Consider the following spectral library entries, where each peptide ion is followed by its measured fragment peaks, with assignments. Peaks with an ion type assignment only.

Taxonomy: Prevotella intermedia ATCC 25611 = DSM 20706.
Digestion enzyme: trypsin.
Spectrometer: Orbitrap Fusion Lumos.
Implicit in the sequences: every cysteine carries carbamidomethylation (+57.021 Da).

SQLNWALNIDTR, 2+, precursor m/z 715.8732
159.092 : 13% [Imm-W], 175.119 : 15% [y1], 216.098 : 100% [b2], 228.135 : 15% [int. LN], 276.167 : 78% [y2],
329.182 : 21% [b3], 391.194 : 11% [y3], 504.279 : 8% [y4], 618.321 : 23% [y5], 731.406 : 41% [y6],
802.443 : 69% [y7], 988.522 : 47% [y8], 1102.566 : 42% [y9], 1215.652 : 29% [y10]
ID confidence: 0.99

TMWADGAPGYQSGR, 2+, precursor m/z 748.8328
136.076 : 2% [Imm-Y], 159.092 : 42% [Imm-W], 175.119 : 4% [y1], 205.101 : 16% [a2], 230.129 : 4% [int. WA-CO],
233.096 : 9% [b2], 258.124 : 5% [int. WA], 319.173 : 3% [y3], 373.151 : 7% [int. WAD], 382.688 : 3% [y7(2+)],
419.175 : 7% [b3], 430.173 : 2% [int. WADG], 446.203 : 3% [int. PGYQ], 447.232 : 4% [y4], 490.212 : 5% [b4],
667.316 : 4% [y6], 715.289 : 3% [b7-H2O], 764.368 : 100% [y7], 835.405 : 9% [y8], 892.426 : 45% [y9],
1007.453 : 36% [y10], 1078.490 : 38% [y11], 1264.568 : 16% [y12]
ID confidence: 0.99

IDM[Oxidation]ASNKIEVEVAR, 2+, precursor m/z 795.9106
175.119 : 13% [y1], 201.124 : 6% [a2], 229.118 : 8% [b2], 312.155 : 5% [b3-CH4SO], 345.225 : 11% [y3],
376.153 : 13% [b3], 474.268 : 10% [y4], 572.823 : 6% [y10(2+)], 573.334 : 17% [y5], 608.340 : 9% [y11(2+)],
649.857 : 25% [y12-CH4SO(2+)], 681.857 : 23% [y12(2+)], 702.378 : 45% [y6], 707.371 : 29% [y13-CH4SO(2+)], 730.859 : 7% [y13-NH3(2+)],
739.371 : 18% [y13(2+)], 763.913 : 100% [precursor-CH4SO(2+)], 786.909 : 5% [precursor-H2O(2+)], 815.462 : 48% [y7], 825.448 : 7% [b8-CH4SO],
943.558 : 24% [y8], 1040.575 : 5% [y9-NH3], 1057.599 : 18% [y9], 1127.604 : 5% [y10-NH3], 1144.630 : 42% [y10],
1215.669 : 21% [y11], 1298.712 : 8% [y12-CH4SO]
ID confidence: 0.99

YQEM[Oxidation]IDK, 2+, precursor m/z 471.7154
84.080 : 15% [Imm-K-NH3], 86.096 : 19% [Imm-L/I], 101.071 : 4% [Imm-Q], 129.102 : 18% [y1-H2O], 130.086 : 9% [y1-NH3],
136.075 : 100% [Imm-Y], 147.113 : 17% [y1], 262.140 : 12% [y2], 275.102 : 6% [b2-NH3], 277.086 : 4% [int. EM[Oxidation]],
292.129 : 7% [b2], 375.224 : 6% [y3], 458.260 : 4% [y4-CH4SO], 587.304 : 16% [y5-CH4SO], 651.303 : 20% [y5],
715.361 : 4% [y6-CH4SO], 761.346 : 3% [y6-H2O], 762.335 : 10% [y6-NH3], 779.361 : 9% [y6]
ID confidence: 0.99

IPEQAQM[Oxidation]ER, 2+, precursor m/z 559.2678
86.096 : 5% [Imm-L/I], 175.119 : 6% [y1], 183.149 : 9% [a2], 199.108 : 8% [int. PE-CO], 227.103 : 23% [int. PE],
355.162 : 6% [int. PEQ], 451.197 : 6% [y3], 470.729 : 25% [y8-CH4SO(2+)], 494.216 : 9% [y8-NH3(2+)], 494.715 : 9% [y8-NH3(2+)+i],
502.728 : 100% [y8(2+)], 527.269 : 10% [precursor-CH4SO(2+)], 579.257 : 8% [y4], 586.296 : 7% [y5-CH4SO], 650.292 : 21% [y5],
714.355 : 11% [y6-CH4SO], 778.352 : 26% [y6], 843.402 : 8% [y7-CH4SO], 907.393 : 20% [y7], 940.446 : 6% [y8-CH4SO],
1004.448 : 17% [y8]
ID confidence: 0.99

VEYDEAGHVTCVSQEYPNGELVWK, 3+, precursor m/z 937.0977
129.102 : 8% [y1-H2O], 136.075 : 30% [Imm-Y], 147.113 : 10% [y1], 159.091 : 7% [Imm-W], 201.123 : 31% [a2],
212.103 : 7% [int. PN], 216.098 : 20% [int. SQ], 229.118 : 41% [b2], 258.108 : 8% [int. QE], 333.192 : 28% [y2],
345.141 : 15% [int. SQE], 398.167 : 22% [int. PNGE], 432.261 : 13% [y3], 471.756 : 12% [y8(2+)], 511.251 : 21% [int. PNGEL],
545.345 : 12% [y4], 610.320 : 26% [int. PNGELV], 731.409 : 10% [y6], 845.451 : 14% [y7], 873.374 : 13% [a8],
901.369 : 22% [b8], 925.484 : 7% [y8-NH3], 942.504 : 100% [y8], 1000.437 : 19% [b9], 1083.475 : 7% [b10-H2O],
1101.483 : 15% [b10], 1105.565 : 31% [y9], 1234.607 : 11% [y10], 1261.514 : 20% [b11], 1360.584 : 15% [b12],
1449.692 : 10% [y12], 1704.719 : 7% [b15]
ID confidence: 0.99